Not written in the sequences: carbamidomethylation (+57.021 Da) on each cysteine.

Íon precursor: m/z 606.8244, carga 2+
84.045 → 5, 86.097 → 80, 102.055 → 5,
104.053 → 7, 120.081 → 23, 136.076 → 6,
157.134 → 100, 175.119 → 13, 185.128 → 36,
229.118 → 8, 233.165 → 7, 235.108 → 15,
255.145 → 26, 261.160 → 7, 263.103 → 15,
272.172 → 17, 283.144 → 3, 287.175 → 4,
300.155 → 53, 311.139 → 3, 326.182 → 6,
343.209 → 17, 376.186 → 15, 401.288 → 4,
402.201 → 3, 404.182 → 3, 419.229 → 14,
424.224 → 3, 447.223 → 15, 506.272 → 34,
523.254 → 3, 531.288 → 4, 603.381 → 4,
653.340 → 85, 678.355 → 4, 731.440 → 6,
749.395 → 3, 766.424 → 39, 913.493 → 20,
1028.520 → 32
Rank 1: AIDFIFYAPR
How sure: firm, 99%
Molecular formula: C60H85N13O14
Theoretical neutral mass: 1211.6339 Da
Matched intensity: 93%
Protein: Ezrin a (ezra, A0A8C4NRF9)
Location: 289-298
Neutral mass: 1211.634 Da
Peak assignments:
- imm(L/I), 86.097
- imm(F), 120.081
- imm(Y), 136.076
- a2, 157.134
- y1, 175.119
- b2, 185.128
- internal-ID, 229.118
- internal-FI-CO, 233.165
- internal-YA, 235.108
- y2-NH3, 255.145
- internal-FI, 261.160
- internal-DF, 263.103
- y2, 272.172
- internal-FY-CO, 283.144
- b3, 300.155
- internal-FY, 311.139
- y3-NH3, 326.182
- y3, 343.209
- internal-IDF, 376.186
- a4, 419.229
- internal-IFY, 424.224
- b4, 447.223
- y4, 506.272
- internal-DFIF, 523.254
- y5, 653.340
- y6-NH3, 749.395
- y6, 766.424
- y7, 913.493
- y8, 1028.520

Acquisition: Sample source (organism): Dicentrarchus labrax. Recorded for this sample: material: liver; time: 85 days of feeding. Protein digestion was performed with trypsin. Mass spectrometer used: Q Exactive.